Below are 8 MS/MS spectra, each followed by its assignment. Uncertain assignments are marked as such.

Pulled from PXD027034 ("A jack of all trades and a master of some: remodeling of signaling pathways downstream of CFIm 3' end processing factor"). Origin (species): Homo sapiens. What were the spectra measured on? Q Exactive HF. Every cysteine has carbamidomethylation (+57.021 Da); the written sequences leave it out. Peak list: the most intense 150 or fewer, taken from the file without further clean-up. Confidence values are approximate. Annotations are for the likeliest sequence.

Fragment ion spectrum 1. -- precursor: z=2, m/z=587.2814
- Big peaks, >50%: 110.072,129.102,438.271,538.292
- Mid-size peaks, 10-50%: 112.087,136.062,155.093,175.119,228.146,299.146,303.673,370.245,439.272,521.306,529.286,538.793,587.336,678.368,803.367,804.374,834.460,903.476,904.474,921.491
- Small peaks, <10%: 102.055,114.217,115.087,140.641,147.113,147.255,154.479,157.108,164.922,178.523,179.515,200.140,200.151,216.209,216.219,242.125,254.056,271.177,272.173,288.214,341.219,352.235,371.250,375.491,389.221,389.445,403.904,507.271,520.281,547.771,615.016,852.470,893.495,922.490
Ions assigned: none made
Proposed peptide: none found

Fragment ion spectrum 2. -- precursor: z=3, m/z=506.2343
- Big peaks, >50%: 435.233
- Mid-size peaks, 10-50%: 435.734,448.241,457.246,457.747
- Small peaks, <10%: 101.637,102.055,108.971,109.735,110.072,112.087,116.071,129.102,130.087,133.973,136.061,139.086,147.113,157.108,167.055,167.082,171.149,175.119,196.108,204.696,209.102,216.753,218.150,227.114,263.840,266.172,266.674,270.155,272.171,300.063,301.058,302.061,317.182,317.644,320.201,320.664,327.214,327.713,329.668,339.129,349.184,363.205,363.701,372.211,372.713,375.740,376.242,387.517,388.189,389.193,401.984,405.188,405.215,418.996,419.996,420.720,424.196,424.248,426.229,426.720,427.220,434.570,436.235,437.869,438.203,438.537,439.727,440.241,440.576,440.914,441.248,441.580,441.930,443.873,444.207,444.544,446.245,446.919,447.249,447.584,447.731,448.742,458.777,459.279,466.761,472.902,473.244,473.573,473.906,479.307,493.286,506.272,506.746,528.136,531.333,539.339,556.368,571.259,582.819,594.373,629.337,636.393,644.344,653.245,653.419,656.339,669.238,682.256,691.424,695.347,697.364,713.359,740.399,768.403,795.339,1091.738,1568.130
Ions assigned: none made
Proposed peptide: unassigned

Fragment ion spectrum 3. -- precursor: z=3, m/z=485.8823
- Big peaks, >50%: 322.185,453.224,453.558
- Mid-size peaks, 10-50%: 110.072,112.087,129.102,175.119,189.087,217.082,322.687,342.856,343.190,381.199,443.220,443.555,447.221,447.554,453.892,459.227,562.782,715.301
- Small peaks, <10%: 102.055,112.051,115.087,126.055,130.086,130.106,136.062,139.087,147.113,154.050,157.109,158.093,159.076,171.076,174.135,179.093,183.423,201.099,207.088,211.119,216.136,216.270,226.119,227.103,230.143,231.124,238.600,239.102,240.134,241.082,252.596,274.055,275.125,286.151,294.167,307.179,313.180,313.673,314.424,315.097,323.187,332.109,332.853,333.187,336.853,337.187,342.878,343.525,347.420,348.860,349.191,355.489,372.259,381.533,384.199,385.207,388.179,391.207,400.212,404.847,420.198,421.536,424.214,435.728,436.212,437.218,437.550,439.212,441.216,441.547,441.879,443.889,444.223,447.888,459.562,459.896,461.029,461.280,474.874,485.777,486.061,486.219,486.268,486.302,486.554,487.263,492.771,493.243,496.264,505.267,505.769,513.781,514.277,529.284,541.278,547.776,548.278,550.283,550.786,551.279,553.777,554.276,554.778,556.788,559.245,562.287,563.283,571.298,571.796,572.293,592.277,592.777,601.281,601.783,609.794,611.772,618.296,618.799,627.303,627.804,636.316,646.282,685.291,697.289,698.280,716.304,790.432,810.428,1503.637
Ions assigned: 102.055 Imm-E | 112.087 Imm-R-NH3 | 157.109 y1-H2O | 158.093 y1-NH3 | 175.119 y1 | 189.087 a2 | 217.082 b2 | 230.143 y3++ | 313.180 y5-H2O++ | 313.673 y5-NH3++ | 322.185 y5++ | 322.687 y5++ 13C | 323.187 y5++ 13C2 | 332.109 b3 | 400.212 y7-H3PO4++ | 453.224 precursor-H3PO4+++ | 453.558 precursor-H3PO4+++ 13C | 453.892 precursor-H3PO4+++ 13C2 | 513.781 y9-H3PO4++ | 529.284 y4-NH3 | 559.245 b5 | 571.298 y10-H3PO4++ | 571.796 y10-H3PO4++ 13C | 572.293 y10-H3PO4++ 13C2 | 592.277 b11-H3PO4++ | 592.777 b11-H3PO4++ 13C | 611.772 y10-NH3++ | 646.282 b6 | 715.301 b7-H3PO4 | 716.304 b7-H3PO4 13C
Proposed peptide: SEDARSS[+79.9663]PSQRR, 0.95
Monoisotopic mass: 1454.6263 Da
Error: -0.9 ppm
Matched intensity: 42%
Taxon: Homo sapiens

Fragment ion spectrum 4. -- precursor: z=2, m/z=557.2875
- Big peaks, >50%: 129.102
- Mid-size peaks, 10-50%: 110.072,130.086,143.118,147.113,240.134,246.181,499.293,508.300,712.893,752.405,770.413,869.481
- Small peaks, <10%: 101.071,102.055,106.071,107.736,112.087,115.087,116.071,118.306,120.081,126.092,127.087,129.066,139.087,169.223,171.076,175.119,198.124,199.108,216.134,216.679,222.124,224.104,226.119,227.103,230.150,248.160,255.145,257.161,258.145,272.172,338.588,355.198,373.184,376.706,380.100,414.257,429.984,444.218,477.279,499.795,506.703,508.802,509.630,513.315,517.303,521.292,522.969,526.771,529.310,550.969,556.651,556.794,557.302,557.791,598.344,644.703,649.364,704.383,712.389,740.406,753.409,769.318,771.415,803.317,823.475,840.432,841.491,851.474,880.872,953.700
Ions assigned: none made
Proposed peptide: unassigned

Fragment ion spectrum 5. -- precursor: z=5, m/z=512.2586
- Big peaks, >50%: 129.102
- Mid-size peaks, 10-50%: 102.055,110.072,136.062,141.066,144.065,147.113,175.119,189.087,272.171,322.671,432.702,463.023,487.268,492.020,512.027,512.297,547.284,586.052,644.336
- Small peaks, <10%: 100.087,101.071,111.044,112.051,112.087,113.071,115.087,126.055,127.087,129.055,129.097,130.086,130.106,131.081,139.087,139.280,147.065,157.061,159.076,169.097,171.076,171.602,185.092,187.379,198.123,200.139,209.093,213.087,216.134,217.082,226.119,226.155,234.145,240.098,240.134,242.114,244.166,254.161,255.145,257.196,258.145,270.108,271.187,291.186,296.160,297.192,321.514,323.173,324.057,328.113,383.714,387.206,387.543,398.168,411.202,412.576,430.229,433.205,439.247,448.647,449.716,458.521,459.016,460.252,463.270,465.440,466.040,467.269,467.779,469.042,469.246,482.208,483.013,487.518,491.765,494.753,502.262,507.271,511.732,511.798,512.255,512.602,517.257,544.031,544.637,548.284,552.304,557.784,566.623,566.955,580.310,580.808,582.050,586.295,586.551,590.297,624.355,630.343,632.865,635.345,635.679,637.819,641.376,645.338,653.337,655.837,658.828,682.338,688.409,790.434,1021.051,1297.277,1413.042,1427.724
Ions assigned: none made
Proposed peptide: none found

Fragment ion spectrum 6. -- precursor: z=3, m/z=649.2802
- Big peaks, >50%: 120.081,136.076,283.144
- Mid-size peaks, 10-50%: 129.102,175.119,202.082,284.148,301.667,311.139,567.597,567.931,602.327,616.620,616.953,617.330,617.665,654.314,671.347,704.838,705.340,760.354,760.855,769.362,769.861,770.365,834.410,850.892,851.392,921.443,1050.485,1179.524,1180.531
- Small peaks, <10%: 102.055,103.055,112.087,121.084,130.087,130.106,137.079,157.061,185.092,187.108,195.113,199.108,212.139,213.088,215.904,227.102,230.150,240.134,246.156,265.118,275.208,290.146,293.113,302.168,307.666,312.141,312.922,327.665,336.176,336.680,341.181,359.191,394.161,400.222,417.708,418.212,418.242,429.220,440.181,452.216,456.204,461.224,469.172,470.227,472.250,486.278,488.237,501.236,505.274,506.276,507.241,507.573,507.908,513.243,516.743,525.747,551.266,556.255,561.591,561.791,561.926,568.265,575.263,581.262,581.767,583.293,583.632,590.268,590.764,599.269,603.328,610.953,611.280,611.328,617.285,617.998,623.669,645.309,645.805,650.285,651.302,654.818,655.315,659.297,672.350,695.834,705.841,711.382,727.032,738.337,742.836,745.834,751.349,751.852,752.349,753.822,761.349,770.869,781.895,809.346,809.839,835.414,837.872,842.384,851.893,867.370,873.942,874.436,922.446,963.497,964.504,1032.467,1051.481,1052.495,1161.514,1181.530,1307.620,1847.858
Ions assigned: 102.055 Imm-E | 112.087 Imm-R-NH3 | 120.081 Imm-F | 121.084 Imm-F 13C | 136.076 Imm-Y | 137.079 Imm-Y 13C | 175.119 y1 | 185.092 internal-PS | 212.139 internal-TK-H2O | 230.150 internal-TK | 265.118 internal-YE-CO | 283.144 a2 | 284.148 a2 13C | 290.146 y2 | 293.113 internal-YE | 301.667 y5++ | 302.168 y5++ 13C | 311.139 b2 | 312.141 b2 13C | 336.176 y6-H3PO4++ | 336.680 y6-H3PO4++ 13C | 341.181 internal-ETK-H2O | 359.191 internal-ETK | 394.161 internal-YET | 417.708 y7-H3PO4++ | 418.212 y7-H3PO4++ 13C | 418.242 y3 | 440.181 b3 | 461.224 y8-H3PO4++ | 488.237 internal-ETKE | 505.274 y4 | 506.276 y4 13C | 525.747 y9-H3PO4++ | 590.268 y10-H3PO4++ | 590.764 y10-H3PO4++ 13C | 602.327 y5 | 603.328 y5 13C | 616.620 precursor-H3PO4+++ | 616.953 precursor-H3PO4+++ 13C | 617.285 precursor-H3PO4+++ 13C2 | 654.314 y11-H3PO4++ | 654.818 y11-H3PO4++ 13C | 655.315 y11-H3PO4++ 13C2 | 671.347 y6-H3PO4 | 672.350 y6-H3PO4 13C | 704.838 y12-H3PO4++ | 705.340 y12-H3PO4++ 13C | 705.841 y12-H3PO4++ 13C2 | 753.822 y12++ | 769.362 y13-H3PO4++ | 769.861 y13-H3PO4++ 13C | 770.365 y13-H3PO4++ 13C2 | 770.869 y13-H3PO4++ 13C3 | 809.346 y13-H2O++ | 809.839 y13-H2O++ 13C | 834.410 y7-H3PO4 | 835.414 y7-H3PO4 13C | 850.892 y14-H3PO4++ | 851.392 y14-H3PO4++ 13C | 851.893 y14-H3PO4++ 13C2 | 921.443 y8-H3PO4 | 922.446 y8-H3PO4 13C | 1050.485 y9-H3PO4 | 1051.481 y9-H3PO4 13C | 1052.495 y9-H3PO4 13C2 | 1179.524 y10-H3PO4 | 1180.531 y10-H3PO4 13C | 1181.530 y10-H3PO4 13C2 | 1307.620 y11-H3PO4
Proposed peptide: FYETKEESYS[+79.9663]PSKDR, 0.99
Monoisotopic mass: 1944.8143 Da
Error: +2.3 ppm
Matched intensity: 66%
Taxon: Homo sapiens

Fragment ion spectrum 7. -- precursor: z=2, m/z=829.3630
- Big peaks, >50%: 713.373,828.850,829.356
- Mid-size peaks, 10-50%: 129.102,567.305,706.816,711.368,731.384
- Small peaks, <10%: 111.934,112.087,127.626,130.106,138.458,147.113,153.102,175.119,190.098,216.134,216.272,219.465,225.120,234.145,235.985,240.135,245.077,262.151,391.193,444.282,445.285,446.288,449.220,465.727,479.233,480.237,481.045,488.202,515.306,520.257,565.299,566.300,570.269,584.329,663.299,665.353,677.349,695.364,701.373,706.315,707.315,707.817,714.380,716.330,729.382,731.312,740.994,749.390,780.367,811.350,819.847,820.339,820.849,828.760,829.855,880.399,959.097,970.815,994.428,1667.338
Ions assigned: none made
Proposed peptide: no reliable match

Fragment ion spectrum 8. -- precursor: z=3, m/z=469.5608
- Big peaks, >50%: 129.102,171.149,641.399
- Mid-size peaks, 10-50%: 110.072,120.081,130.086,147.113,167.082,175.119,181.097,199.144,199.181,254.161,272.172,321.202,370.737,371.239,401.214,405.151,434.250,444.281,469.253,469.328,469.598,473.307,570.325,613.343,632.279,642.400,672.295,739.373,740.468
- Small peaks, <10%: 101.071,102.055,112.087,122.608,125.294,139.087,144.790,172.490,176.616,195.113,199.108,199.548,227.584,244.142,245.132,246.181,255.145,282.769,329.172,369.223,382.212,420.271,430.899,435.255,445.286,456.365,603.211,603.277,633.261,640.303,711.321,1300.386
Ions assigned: none made
Proposed peptide: no reliable match